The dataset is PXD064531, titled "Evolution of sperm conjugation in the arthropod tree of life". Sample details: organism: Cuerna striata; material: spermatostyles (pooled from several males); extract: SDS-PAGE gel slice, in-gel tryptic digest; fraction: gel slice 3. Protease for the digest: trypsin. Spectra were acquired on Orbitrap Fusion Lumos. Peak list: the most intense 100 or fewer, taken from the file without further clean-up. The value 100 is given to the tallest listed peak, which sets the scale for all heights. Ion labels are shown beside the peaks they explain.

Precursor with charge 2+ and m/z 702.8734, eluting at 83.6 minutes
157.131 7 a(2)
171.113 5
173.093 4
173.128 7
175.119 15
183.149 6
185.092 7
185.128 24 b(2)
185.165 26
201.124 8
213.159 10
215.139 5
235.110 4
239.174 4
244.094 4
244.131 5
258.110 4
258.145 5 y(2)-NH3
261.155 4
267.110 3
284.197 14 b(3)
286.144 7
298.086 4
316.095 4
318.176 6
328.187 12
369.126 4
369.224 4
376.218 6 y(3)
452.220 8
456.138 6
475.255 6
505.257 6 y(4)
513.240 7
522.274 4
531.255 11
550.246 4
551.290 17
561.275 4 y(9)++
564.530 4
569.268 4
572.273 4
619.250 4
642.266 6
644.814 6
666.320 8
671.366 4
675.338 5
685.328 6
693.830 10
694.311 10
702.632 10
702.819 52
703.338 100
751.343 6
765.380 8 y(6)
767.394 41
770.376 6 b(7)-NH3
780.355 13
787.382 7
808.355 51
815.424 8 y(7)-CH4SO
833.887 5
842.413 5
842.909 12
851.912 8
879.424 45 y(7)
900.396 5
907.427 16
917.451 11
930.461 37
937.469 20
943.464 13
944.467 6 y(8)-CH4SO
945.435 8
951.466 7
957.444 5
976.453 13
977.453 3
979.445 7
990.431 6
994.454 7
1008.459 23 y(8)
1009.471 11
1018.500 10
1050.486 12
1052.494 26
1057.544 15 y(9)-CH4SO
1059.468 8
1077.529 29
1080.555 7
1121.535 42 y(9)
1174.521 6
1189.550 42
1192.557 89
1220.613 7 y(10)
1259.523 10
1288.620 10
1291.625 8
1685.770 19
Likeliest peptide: IAVLENM(+15.99)LETQK
How sure: very strong, 99%
Intensity explained: 18% | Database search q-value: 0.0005 | Measured neutral mass: 1403.732 Da
Likely interfering peptide: RGETSYGGVSLQDGIVHDGLTDVYNR (4+, m/z 702.84): y(1) 175.119, y(3) 452.220, y(4) 551.290, y(5) 666.320, b(6) 694.311, b(8) 808.355, b(9) 907.427, y(8) 937.469, b(10) 994.454, y(9) 1052.494, y(10) 1189.550, y(11) 1288.620